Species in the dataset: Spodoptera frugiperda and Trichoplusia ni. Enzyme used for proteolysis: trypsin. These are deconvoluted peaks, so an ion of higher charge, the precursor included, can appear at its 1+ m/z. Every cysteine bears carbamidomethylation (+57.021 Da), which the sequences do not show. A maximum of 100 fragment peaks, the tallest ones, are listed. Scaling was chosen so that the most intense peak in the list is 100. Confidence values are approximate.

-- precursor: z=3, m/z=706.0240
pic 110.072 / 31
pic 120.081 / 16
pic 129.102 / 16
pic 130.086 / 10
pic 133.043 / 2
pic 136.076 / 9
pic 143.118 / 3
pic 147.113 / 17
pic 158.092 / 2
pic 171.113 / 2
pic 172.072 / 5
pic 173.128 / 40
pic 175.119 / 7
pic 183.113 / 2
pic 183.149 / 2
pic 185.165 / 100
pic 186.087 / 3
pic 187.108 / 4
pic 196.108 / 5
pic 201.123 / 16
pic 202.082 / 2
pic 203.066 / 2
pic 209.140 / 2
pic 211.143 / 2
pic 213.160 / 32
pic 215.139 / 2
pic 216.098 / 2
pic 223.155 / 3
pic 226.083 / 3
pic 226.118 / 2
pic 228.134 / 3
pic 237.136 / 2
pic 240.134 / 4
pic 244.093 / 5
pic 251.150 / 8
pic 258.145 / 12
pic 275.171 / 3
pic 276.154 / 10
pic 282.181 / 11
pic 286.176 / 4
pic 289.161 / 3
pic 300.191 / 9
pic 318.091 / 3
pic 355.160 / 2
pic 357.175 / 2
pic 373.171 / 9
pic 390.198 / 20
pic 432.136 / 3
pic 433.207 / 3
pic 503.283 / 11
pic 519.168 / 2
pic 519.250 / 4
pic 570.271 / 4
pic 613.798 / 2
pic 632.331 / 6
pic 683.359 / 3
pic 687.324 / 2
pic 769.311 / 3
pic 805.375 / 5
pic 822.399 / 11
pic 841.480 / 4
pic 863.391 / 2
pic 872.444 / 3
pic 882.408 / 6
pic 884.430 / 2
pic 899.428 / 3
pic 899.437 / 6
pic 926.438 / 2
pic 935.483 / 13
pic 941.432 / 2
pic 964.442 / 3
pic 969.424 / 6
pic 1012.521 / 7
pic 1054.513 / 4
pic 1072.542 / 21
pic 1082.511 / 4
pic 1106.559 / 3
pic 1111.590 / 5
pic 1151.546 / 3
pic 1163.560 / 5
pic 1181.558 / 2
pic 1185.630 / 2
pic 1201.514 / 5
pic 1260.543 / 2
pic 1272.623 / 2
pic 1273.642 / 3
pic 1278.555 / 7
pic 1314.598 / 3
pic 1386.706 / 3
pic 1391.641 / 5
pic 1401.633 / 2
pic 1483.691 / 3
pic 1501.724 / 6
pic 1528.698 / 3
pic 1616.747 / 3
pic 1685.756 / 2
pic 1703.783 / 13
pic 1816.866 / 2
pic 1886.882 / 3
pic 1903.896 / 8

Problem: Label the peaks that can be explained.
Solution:
| m/z | ion |
|---|---|
| 147.113 | y1 |
| 276.154 | y2 |
| 390.198 | y3 |
| 503.283 | y4 |
| 632.331 | y5 |
| 822.399 | y6 |
| 935.483 | y7 |
| 1072.542 | y8 |
| 1185.630 | y9 |
| 1386.706 | y11 |
| 1501.724 | y12 |
| 1616.747 | y13 |
| 1703.783 | y14 |
| 1816.866 | y15 |
| 1903.896 | y16 |
| 213.160 | b2 |
| 300.191 | b3 |
| 129.102 | y1-H2O |
| 130.086 | y1-NH3 |
| 258.145 | y2-H2O |
| 373.171 | y3-NH3 |
| 805.375 | y6-NH3 |
| 1685.756 | y14-H2O |
| 1886.882 | y16-NH3 |
| 282.181 | b3-H2O |
| 1163.560 | b11-H2O |
| 185.165 | a2 |
| 173.128 | internal SL-CO |
| 183.113 | internal SL-H2O |
| 187.108 | internal VS |
| 201.123 | internal SL |
| 202.082 | internal NS |
| 203.066 | internal SD |
| 216.098 | internal NE-CO |
| 223.155 | internal LH-CO |
| 226.083 | internal NE-H2O |
| 228.134 | internal IN |
| 244.093 | internal NE |
| 251.150 | internal LH |
| 318.091 | internal SDD |
| 357.175 | internal EIN |
| 432.136 | internal SDDN |
| 433.207 | internal LW(+3.99)E |
| 570.271 | internal HLW(+3.99)E |
| 110.072 | Imm-H |

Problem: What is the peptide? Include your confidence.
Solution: LVSLSDDNSLHLW(+3.99)EINEK
Chance of being right: 90%

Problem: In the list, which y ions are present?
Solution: y1, y2, y3, y4, y5, y6, y7, y8, y9, y11, y12, y13, y14, y15 and y16.

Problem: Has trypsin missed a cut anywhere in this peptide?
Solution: No site was missed.

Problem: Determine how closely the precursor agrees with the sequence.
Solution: The calculated m/z equals 706.0234; accordingly, the error equals +0.8 ppm.